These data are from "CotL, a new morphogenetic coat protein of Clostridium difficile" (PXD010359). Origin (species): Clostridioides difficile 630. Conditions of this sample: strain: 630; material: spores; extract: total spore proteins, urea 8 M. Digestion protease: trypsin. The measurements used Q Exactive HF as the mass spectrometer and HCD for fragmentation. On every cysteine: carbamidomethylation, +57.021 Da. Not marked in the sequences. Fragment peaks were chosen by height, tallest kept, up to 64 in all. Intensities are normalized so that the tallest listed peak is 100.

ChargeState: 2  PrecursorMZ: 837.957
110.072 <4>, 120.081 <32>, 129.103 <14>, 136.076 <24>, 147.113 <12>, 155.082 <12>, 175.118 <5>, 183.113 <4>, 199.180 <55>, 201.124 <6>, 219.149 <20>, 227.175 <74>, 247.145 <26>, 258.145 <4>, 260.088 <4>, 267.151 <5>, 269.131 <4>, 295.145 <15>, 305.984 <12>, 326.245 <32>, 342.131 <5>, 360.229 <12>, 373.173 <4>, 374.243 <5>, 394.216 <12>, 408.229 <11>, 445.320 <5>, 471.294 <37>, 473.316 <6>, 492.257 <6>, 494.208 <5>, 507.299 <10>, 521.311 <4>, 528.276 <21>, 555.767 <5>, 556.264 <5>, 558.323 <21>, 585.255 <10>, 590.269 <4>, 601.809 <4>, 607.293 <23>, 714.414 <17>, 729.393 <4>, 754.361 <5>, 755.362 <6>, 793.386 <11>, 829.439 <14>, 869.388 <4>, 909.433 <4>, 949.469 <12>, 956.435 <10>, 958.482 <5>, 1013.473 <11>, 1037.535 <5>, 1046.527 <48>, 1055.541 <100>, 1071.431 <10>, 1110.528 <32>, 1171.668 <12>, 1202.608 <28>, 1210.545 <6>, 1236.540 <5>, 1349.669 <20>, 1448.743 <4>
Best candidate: IIVFFPEDGVSPVQK, probability 0.99
Modifications: none; Chemical formula: C80H123N17O22; Share of listed intensity explained: 66%; Cleavages seen: 11 of 14; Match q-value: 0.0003; Organism: Clostridioides difficile; Precursor neutral mass: 1673.899 Da
Explained peaks: 120.08 F immonium, 129.10 y_1-H2O+, 147.11 y_1+, 199.18 a_2+, 219.15 internal-VF-CO, 227.18 b_2+, 247.15 internal-VF, 258.15 y_2-NH3+, 267.15 internal-FF-CO, 295.15 internal-FF, 326.25 b_3+, 342.13 internal-PED, 360.23 internal-IVF, 374.24 y_3+, 394.22 internal-VFF, 445.32 a_4+, 471.29 y_4+, 473.32 b_4+, 507.30 internal-IVFF, 528.28 y_10++, 558.32 y_5+, 585.26 internal-PEDGVS, 601.81 y_11++, 714.41 y_7+, 829.44 y_8+, 958.48 y_9+, 1037.54 y_10-H2O+, 1055.54 y_10+, 1202.61 y_11+, 1349.67 y_12+, 1448.74 y_13+